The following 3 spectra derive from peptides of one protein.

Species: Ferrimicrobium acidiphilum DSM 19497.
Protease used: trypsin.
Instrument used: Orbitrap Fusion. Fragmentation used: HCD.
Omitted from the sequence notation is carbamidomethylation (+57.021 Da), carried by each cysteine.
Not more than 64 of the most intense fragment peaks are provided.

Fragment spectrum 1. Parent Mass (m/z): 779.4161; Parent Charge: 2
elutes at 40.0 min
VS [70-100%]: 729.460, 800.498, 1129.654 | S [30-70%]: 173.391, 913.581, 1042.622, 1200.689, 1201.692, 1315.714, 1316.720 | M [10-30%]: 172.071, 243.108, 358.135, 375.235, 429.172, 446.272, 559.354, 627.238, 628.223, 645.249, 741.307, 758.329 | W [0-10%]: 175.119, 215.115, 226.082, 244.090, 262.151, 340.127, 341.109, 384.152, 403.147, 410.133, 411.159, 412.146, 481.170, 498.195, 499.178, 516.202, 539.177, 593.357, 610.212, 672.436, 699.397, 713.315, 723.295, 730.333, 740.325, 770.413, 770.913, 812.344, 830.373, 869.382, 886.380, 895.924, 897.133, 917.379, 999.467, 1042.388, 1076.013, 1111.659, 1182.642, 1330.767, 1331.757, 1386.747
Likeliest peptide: NGADASEIAGLLALSR - 99%
Annotated peaks: b2 172.07 | y1 175.12 | a3 215.12 | b3-NH3 226.08 | b3 243.11 | int. GAD 244.09 | y2 262.15 | b4-H2O 340.13 | b4-NH3 341.11 | b4 358.14 | y3 375.24 | int. DASE 403.15 | b5-H2O 411.16 | b5-NH3 412.15 | b5 429.17 | y4 446.27 | b6-H2O 498.20 | b6-NH3 499.18 | b6 516.20 | y5 559.35 | b7-H2O 627.24 | b7-NH3 628.22 | b7 645.25 | y6 672.44 | y7 729.46 | a8 730.33 | b8-H2O 740.33 | b8-NH3 741.31 | b8 758.33 | prec-H2O++ 770.41 | prec-H2O++ isotope 770.91 | y8 800.50 | b9-NH3 812.34 | b10 886.38 | y9 913.58 | b11 999.47 | y10 1042.62 | y11 1129.65 | y12 1200.69 | y12 isotope 1201.69 | y13 1315.71 | y13 isotope 1316.72 | y14 1386.75

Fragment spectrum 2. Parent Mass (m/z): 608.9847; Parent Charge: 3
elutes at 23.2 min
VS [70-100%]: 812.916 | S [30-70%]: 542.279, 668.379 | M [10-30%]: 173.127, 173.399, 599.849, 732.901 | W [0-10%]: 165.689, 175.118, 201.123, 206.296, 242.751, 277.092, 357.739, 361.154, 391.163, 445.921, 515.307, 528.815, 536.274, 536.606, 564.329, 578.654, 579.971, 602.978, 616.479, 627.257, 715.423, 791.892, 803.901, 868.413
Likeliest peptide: SICEHAAVIETVSRPR - 99%
Annotated peaks: a2 173.13 | y1 175.12 | b2 201.12 | b3 361.15 | y4 515.31 | y9++ 528.82 | y14+++ 542.28 | y10++ 564.33 | y15+++ 579.97 | y11++ 599.85 | prec-H2O+++ 602.98 | b5 627.26 | y12++ 668.38 | y6 715.42 | y13++ 732.90 | y14-H2O++ 803.90 | y14++ 812.92

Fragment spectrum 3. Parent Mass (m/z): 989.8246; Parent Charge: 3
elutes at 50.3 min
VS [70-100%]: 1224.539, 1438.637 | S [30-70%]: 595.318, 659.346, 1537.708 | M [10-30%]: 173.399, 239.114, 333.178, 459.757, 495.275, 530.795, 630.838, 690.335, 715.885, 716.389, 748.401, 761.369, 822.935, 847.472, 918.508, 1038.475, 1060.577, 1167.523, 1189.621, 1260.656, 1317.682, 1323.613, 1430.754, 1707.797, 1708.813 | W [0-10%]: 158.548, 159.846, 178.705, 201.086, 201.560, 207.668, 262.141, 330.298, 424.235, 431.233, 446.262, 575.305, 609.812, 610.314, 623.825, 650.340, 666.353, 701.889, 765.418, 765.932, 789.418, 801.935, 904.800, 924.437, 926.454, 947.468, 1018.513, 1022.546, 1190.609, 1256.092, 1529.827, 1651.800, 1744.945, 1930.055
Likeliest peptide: THPIEAVVAAAEAGLVDVGENYADELADK - 99%
Annotated peaks: int. EA 201.09 | b2 239.11 | y2 262.14 | y3 333.18 | b8++ 424.24 | y4 446.26 | b9++ 459.76 | b10++ 495.28 | b11++ 530.80 | y5 575.31 | b12++ 595.32 | b13++ 630.84 | b14-H2O++ 650.34 | b14++ 659.35 | y6 690.34 | b15++ 715.89 | b15++ isotope 716.39 | b7 748.40 | y7 761.37 | b16++ 765.42 | b17++ 822.94 | b8 847.47 | b9 918.51 | y8 924.44 | y9 1038.48 | b11 1060.58 | y10 1167.52 | b12 1189.62 | y11 1224.54 | b13 1260.66 | b14 1317.68 | y12 1323.61 | b15 1430.75 | y13 1438.64 | b16 1529.83 | y14 1537.71 | y16 1707.80 | y16 isotope 1708.81

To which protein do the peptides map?
Alanine racemase N-terminal domain-containing protein (FEAC_15670, A0A0D8FTM9).

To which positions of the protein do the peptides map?
THPIEAVVAAAEAGLVDVGENYADELADK (35-63), SICEHAAVIETVSRPR (89-104), NGADASEIAGLLALSR (132-147).

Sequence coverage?
Together they cover 61 out of 218 residues (28%).